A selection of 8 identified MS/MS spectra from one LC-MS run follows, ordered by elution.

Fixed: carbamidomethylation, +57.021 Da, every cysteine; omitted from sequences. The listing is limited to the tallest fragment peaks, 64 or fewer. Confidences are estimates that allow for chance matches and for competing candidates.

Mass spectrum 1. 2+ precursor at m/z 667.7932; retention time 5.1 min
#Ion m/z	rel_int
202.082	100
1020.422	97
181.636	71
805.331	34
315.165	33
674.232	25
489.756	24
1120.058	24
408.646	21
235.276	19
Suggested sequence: SNLSQENDNEGK
Estimated confidence: 0.90
Mass error: -2.1 ppm; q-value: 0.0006; Protein: Nucleoporin NUP60 (NUP60, P39705); Protein positions: 480-491
Labelled peaks: y7 805.331 | y9 +SQ 1020.422 | b2 +SN 202.082 | b3 +L 315.165

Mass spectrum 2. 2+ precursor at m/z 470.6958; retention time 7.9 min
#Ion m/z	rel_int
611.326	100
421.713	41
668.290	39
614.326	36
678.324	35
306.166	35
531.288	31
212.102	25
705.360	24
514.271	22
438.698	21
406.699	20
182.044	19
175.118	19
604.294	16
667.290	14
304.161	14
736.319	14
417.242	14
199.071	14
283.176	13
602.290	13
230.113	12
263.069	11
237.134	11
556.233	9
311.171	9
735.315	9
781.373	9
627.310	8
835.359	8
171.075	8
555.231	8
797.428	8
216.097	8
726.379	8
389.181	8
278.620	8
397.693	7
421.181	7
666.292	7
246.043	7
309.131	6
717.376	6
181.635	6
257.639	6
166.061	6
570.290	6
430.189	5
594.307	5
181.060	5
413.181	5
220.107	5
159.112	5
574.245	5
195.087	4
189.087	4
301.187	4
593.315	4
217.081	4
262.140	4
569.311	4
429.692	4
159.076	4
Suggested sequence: DM[Oxidation]M[Oxidation]NLER
Estimated confidence: 0.99
Mass error: -2.1 ppm; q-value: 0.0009; Protein: Low-affinity phosphate transporter PHO91 (PHO91, P27514); Protein positions: 353-359
Labelled peaks: y1 +R 175.118 | y2 +E 304.161 | y3 +L 417.242 | y4 +N 531.288 | y5 +M[Oxidation] 678.324 | y6^2+ +M[Oxidation] 413.181 | b2 +DM[Oxidation] 263.069 | y5-64 614.326 | b2-64 199.071 | p-64^2+ 438.698
Likely co-fragmented peptide: AASVPPGGQR (2+, m/z 470.25): b3 230.113 | y5 514.271 | y6 611.326 | y8 797.428

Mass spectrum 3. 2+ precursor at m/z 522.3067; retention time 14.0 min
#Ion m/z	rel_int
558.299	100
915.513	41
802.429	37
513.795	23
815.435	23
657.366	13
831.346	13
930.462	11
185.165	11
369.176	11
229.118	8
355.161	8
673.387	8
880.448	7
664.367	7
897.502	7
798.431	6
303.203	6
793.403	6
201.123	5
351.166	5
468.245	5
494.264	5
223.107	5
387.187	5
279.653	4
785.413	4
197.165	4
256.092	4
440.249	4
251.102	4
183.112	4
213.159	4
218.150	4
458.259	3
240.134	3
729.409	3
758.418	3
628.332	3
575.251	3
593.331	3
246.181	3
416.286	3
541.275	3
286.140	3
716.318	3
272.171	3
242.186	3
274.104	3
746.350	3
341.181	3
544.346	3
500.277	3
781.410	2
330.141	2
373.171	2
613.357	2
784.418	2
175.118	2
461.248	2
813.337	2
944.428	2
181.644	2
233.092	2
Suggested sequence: KLEEQLGVK
Estimated confidence: 0.99
Mass error: -3.3 ppm; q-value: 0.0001; Protein: Nucleus-vacuole junction protein 2 (NVJ2, Q06833); Protein positions: 71-79
Labelled peaks: y2 +VK 246.181 | y3 +G 303.203 | y4 +L 416.286 | y5 +Q 544.346 | y6 +E 673.387 | y7 +E 802.429 | y8 +L 915.513 | y8^2+ 458.259 | b2 +KL 242.186 | b5 +EEQ 628.332 | b7 +LG 798.431 | b8 +V 897.502 | y7-18 784.418 | b7-17 781.410 | b8-18^2+ 440.249 | p-17^2+ 513.795
Likely co-fragmented peptide: LDGTVPSAQR (2+, m/z 522.28): y1 175.118 | b2 229.118 | b3 286.140 | b4 387.187 | y4 461.248 | y5 558.299 | y6 657.366 | y7 758.418 | y8 815.435 | y9 930.462

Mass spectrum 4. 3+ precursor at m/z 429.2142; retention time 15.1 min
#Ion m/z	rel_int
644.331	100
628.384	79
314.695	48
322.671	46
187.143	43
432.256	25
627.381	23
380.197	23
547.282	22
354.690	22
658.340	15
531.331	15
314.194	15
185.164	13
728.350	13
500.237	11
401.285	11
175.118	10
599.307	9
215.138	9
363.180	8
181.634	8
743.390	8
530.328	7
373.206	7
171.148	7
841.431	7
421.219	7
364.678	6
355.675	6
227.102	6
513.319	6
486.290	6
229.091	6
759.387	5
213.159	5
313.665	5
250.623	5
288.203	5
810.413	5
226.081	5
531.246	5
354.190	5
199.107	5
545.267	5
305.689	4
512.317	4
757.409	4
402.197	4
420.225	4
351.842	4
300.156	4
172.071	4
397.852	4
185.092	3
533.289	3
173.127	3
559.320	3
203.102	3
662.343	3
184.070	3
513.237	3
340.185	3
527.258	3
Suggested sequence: NQTTIEVHGMR
Estimated confidence: 0.90
Mass error: -2.9 ppm; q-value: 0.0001; Protein: Palmitoyltransferase PFA3 (PFA3, P42836); Protein positions: 217-227
Labelled peaks: y1 +R 175.118 | y3 +GM 363.180 | y4 +H 500.237 | y4^2+ 250.623 | y5 +V 599.307 | y5^2+ 300.156 | y6 +E 728.350 | y6^2+ 364.678 | y7 +I 841.431 | y7^2+ 421.219 | y6-18^2+ 355.675 | b2-17 226.081
Likely co-fragmented peptide: GGNPELIR (2+, m/z 428.24): b3 229.091 | y2 288.203 | y3 401.285 | y4 530.328 | y5 627.381

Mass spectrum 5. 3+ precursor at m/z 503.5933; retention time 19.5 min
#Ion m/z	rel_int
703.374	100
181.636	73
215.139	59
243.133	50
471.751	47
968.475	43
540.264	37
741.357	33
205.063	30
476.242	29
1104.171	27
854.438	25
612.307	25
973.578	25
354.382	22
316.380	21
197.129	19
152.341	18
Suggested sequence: LEVAQNLEEAHQK
Estimated confidence: 0.90
Mass error: -3.3 ppm; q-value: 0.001; Protein: Myosin-1 (MYO1, P08964); Protein positions: 948-960
Labelled peaks: y5 612.307 | y7 +LE 854.438 | y8 +N 968.475 | b2 +LE 243.133 | a2 215.139

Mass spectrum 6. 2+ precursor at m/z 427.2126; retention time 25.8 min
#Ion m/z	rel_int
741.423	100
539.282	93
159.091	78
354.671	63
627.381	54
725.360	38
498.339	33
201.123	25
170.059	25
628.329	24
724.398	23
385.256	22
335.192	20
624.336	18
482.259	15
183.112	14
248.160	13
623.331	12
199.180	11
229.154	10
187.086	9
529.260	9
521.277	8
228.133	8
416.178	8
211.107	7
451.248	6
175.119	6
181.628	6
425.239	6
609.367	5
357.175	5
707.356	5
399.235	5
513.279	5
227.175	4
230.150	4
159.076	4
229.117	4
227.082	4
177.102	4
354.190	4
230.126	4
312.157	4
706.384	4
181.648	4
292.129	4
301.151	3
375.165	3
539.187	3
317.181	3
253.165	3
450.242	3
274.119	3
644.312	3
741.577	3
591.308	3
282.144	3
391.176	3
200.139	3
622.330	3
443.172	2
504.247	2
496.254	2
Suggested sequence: GAWGFSTK
Estimated confidence: 0.99
Mass error: -2.8 ppm; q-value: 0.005; Protein: Lanosterol synthase ERG7 (ERG7, P38604); Protein positions: 441-448
Labelled peaks: y2 +TK 248.160 | y3 +S 335.192 | y4 +F 482.259 | y5 +G 539.282 | y6 +W 725.360 | y2-18 230.150 | y3-18 317.181 | y5-18 521.277 | y6-18 707.356 | y6-17^2+ 354.671 | int GFS-18 274.119 | int GFS 292.129 | int WGF 391.176 | imm(W) 159.091

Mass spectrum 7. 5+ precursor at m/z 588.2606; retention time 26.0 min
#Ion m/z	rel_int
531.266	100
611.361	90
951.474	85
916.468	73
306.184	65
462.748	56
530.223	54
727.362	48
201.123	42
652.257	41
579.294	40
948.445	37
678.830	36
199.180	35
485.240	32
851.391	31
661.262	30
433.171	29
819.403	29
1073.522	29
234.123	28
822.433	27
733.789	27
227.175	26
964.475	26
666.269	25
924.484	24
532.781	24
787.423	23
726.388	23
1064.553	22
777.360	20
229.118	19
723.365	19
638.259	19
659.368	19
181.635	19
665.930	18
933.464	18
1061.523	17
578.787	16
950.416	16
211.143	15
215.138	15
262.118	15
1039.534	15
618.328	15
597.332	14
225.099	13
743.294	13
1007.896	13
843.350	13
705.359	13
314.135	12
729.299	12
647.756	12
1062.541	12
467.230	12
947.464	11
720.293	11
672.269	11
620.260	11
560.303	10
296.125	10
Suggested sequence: EM[Oxidation]WQHGHFDHYPPGYDPTDPNRPK
Estimated confidence: 0.90
Mass error: -2.0 ppm; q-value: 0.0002; Protein: Phospholipid-transporting ATPase DNF1 (DNF1, P32660); Protein positions: 1413-1436
Labelled peaks: y5 611.361 | y5^2+ 306.184 | y6 +D 726.388 | y8 +PT 924.484 | y8^2+ 462.748 | y12^2+ 678.830 | y13^2+ +P 727.362 | y13^3+ 485.240 | b10^2+ 661.262 | b10-18^2+ 652.257 | b11-18^2+ 733.789 | int DPT-18 296.125 | int DPT 314.135 | int PGYD 433.171 | int PPGYD 530.223

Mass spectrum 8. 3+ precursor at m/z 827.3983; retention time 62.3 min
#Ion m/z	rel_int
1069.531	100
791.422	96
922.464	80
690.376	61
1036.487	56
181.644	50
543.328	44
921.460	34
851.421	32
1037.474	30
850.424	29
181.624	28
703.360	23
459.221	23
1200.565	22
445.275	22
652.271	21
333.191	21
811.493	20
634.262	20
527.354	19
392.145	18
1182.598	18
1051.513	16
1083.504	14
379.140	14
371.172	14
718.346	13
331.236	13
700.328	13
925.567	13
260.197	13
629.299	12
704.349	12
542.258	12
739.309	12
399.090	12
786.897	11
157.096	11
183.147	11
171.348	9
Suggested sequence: TTCFAASPFVDTLFMTGTSGGALK
Estimated confidence: 0.90
Mass error: -1.3 ppm; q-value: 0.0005; Protein: Transcriptional regulatory protein UME1 (UME1, Q03010); Protein positions: 281-304
Labelled peaks: y2 +LK 260.197 | y3 +A 331.236 | y5 +GG 445.275 | y8 +GTS 690.376 | y9 +T 791.422 | y10 +M 922.464 | y11 +F 1069.531 | b6 652.271 | b7 +S 739.309 | y11-18 1051.513 | b6-18 634.262 | int CFA 379.140 | int PFVD 459.221

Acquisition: Origin (species): Saccharomyces cerevisiae. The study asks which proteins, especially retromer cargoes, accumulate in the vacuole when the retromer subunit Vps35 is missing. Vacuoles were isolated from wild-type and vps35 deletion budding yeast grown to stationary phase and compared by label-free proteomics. Vacuole isolation from stationary-phase cells; digestion with the Preomics iST kit; label-free DDA on an Orbitrap Eclipse with FAIMS (-45/-65 V); Proteome Discoverer search against UniProt yeast, 1% FDR. Experimental condition: strain: BY4741; material: isolated vacuoles; genotype: vps35 deletion; time: stationary phase. Proteins were digested with trypsin. Recorded with HCD fragmentation (instrument: Orbitrap Eclipse).